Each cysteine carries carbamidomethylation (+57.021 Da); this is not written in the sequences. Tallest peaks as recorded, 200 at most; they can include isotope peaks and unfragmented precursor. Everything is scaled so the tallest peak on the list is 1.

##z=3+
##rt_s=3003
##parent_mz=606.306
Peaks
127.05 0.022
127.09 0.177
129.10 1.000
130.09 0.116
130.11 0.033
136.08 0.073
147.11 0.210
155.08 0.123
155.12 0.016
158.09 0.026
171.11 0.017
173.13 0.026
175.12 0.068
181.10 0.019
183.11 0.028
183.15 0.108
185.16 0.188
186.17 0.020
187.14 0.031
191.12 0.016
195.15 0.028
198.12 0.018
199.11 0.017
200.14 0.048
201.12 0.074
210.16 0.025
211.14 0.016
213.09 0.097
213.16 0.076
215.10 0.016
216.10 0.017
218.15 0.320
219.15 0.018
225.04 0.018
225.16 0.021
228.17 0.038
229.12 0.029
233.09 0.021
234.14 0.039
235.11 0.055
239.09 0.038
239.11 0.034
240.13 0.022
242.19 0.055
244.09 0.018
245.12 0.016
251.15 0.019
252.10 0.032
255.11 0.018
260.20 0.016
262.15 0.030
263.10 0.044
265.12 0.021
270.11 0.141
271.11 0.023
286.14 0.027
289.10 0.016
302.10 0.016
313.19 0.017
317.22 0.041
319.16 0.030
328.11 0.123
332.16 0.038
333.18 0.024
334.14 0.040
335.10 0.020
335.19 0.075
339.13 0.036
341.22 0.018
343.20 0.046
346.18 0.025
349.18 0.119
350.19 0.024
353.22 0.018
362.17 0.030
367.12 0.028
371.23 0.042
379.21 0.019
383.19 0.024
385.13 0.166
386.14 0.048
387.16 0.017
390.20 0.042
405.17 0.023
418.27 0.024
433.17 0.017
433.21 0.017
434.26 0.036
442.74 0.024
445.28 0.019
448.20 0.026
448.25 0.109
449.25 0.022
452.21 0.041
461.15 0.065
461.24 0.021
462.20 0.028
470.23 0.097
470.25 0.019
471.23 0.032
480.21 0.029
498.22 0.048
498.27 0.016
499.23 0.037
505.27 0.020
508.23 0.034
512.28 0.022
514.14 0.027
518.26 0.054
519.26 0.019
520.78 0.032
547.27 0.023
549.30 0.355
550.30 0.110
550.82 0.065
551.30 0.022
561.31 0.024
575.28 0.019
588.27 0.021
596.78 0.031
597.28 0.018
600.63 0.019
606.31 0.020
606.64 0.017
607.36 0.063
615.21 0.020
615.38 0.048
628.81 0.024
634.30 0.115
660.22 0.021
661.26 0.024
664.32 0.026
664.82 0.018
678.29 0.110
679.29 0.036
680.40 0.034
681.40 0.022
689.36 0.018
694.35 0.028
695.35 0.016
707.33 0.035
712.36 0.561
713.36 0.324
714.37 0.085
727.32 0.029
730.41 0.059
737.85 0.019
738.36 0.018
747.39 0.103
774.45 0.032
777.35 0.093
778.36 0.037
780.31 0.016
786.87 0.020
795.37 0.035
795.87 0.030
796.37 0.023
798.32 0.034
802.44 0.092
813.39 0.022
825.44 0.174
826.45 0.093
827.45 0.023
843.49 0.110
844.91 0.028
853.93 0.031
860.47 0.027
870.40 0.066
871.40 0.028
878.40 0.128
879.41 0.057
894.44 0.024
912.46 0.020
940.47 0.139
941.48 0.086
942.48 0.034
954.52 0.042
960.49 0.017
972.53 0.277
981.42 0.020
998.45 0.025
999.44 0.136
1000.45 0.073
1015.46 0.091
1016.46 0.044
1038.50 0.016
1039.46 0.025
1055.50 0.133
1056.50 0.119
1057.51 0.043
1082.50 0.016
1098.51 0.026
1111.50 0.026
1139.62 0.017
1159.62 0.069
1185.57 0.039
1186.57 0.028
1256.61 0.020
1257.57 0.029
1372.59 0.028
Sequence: KVDFAAGLHTVCGAGDAK (0.99)
Bonds covered: 17 of 17
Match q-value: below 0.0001
Protein match: Homogentisate 1,2-dioxygenase (hgd, A0A8C4HIJ2)
Protein positions: 121-138
Taxon: Dicentrarchus labrax
Measured neutral mass: 1815.896 Da
Annotation: 129.10 is y1-H2O, 130.09 is y1-NH3, 130.11 is y1-H2O+i, 147.11 is y1, 200.14 is y2-H2O, 201.12 is y2-NH3, 210.16 is b2-H2O, 211.14 is b2-NH3, 218.15 is y2, 219.15 is y2+i, 228.17 is b2, 333.18 is y3, 343.20 is b3, 390.20 is y4, 461.24 is y5, 470.25 is b9²⁺, 508.23 is y10²⁺, 518.26 is y6, 519.26 is y6+i, 520.78 is b10²⁺, 561.31 is b5, 600.63 is precursor-NH3³⁺, 606.31 is precursor³⁺, 606.64 is precursor³⁺+i, 628.81 is y13²⁺, 661.26 is y7-NH3, 664.32 is y14²⁺, 664.82 is y14²⁺+i, 678.29 is y7, 679.29 is y7+i, 689.36 is b7, 737.85 is y15²⁺, 738.36 is y15²⁺+i, 774.45 is a8, 777.35 is y8, 778.36 is y8+i, 795.37 is y16²⁺, 795.87 is y16²⁺+i, 796.37 is y16²⁺+2i, 802.44 is b8, 844.91 is y17²⁺, 878.40 is y9, 879.41 is y9+i, 1015.46 is y10, 1016.46 is y10+i, 1139.62 is b11, 1185.57 is y12, 1186.57 is y12+i, 1256.61 is y13

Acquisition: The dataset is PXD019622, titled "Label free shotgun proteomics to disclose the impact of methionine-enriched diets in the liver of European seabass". Sample origin: Dicentrarchus labrax. Experimental condition: material: liver; time: 85 days of feeding. enzyme=trypsin. Measurements were performed with Q Exactive as the instrument.